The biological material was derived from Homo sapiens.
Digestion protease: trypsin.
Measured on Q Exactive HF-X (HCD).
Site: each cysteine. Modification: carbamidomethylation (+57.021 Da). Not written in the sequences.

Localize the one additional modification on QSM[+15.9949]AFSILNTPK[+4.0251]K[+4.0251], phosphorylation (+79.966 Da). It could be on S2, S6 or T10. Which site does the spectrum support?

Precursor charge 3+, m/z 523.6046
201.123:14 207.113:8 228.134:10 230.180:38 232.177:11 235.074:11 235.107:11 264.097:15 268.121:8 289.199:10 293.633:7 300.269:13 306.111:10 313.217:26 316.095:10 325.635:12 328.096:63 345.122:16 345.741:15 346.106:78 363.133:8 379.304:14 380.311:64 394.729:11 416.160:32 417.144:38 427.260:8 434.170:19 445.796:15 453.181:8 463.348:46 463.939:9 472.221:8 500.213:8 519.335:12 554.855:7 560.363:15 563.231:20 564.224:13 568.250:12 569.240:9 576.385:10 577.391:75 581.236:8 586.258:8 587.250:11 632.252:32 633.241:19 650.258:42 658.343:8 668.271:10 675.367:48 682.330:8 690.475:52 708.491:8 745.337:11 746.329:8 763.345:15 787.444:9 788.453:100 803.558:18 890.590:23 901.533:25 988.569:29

QSM[+15.9949]AFSILNT[+79.9663]PK[+4.0251]K[+4.0251], with T10 as the site. Placement on T10 fits y5 at 675.367, y6 at 788.453 and y7 at 901.533; placement on S6 does not. Localization to T10 is in line with y5 at 675.367, y6 at 788.453 and y8 at 988.569; localization to S2 is not.

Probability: 0.99
Peak identities: y6 (788.453), b3-NH3 (346.106), y5-H3PO4 (577.391), y3 (380.311), y6-H3PO4 (690.475), y5 (675.367), y4-H3PO4 (463.348), b6-H2O (650.258), b4-NH3 (417.144), int PK[+4.0251] (230.180), b4-H2O (416.160), y8 (988.569), y7 (901.533), y8-H3PO4 (890.590), b5-H2O (563.231), b4 (434.170), y7-H3PO4 (803.558), b3-H2O (345.122), b7-H2O (763.345), y8-H3PO4²⁺ (445.796), y6-H3PO4²⁺ (345.741), int SI (201.123), y9-H3PO4²⁺ (519.335), y6²⁺ (394.729), int FS (235.107), y4-H3PO4²⁺ (232.177), int SM[+15.9949] (235.074), int SM[+15.9949]A (306.111), int LN (228.134), y5-H3PO4²⁺ (289.199), b6 (668.271), b5 (581.236), int SM[+15.9949]AF (453.181), int FS-CO (207.113), y5-NH3 (658.343), b3 (363.133), y10-H3PO4²⁺ (554.855)